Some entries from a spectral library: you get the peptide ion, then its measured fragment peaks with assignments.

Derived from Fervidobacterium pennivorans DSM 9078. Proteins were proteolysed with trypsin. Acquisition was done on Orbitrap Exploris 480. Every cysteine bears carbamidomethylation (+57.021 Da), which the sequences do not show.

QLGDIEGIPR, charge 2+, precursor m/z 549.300
120.081		476
129.066		105
129.102		999
130.086		225
136.076		616
141.066		156
147.113		353
159.091		131
169.134		87
175.119		177 y1
183.113		92
196.144		275
197.128		319
199.180		90
201.124		104
214.155		277 a2
224.139		99 b2-H2O
225.122		130 b2-NH3
226.548		117
249.159		111
255.145		152 y2-NH3
260.197		151
272.172		262 y2
348.149		108
351.166		83
396.187		78 b4-H2O
397.171		173 b4-NH3
442.277		345 y4
540.295		276 precursor-H2O²⁺
571.319		346 y5
684.405		272 y6
780.310		213
798.323		332
799.435		98 y7
821.389		167
856.450		580 y8
883.410		144
893.396		127
911.406		244
984.454		112
Confidence: very high, 99%

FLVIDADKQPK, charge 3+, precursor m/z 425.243
120.081		999 immonium F
129.102		434 y1-H2O
130.086		69 y1-NH3
136.076		111
147.113		122 y1
157.097		57
183.113		55
185.165		331 int LV-CO
201.123		605 int ID-CO
213.159		107 int LV
218.150		48
226.119		45 int QP
226.547		55
229.118		91 int ID
233.165		230 a2
242.150		72 y4-NH3²⁺
242.186		52
244.165		68 y2
261.159		62 b2
275.208		87
328.194		41
346.210		41
388.291		87
401.208		45 y7²⁺
405.174		40
457.241		41
457.751		89 y8²⁺
460.186		89
475.250		73
501.384		53
507.286		48 y9²⁺
531.222		128
558.252		64
622.318		272
629.435		154
671.332		42
686.380		65 y6
715.387		44
801.409		233 y7
914.495		89 y8
Confidence: very high, 99%

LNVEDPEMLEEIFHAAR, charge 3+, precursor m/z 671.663
120.081		240 immonium F
129.102		85
136.076		134
141.102		60
175.119		138 y1
183.113		285
186.123		237 int NV-CO
199.107		123 int PE-CO
200.139		147 a2
201.123		97 int VE-CO
211.108		212 b2-NH3
213.087		59 int DP
214.118		114 int NV
226.545		159
227.102		357 int PE
228.134		999 b2
229.117		68 int VE
246.157		75 y2
282.181		184
317.192		153 y3
324.118		59 int EDP-H2O
327.204		94 b3
342.129		207 int EDP
344.146		76 int VED
358.143		218 int PEM
411.223		65
454.251		201 y4
601.319		317 y5
603.355		86
608.814		76 y10²⁺
714.403		209 y6
715.428		75
721.857		395 y12²⁺
779.370		108 y13²⁺
843.446		350 y7
972.487		593 y8
1085.573		488 y9
1216.614		303 y10
1345.651		111 y11
1442.705		138 y12
Confidence: very high, 99%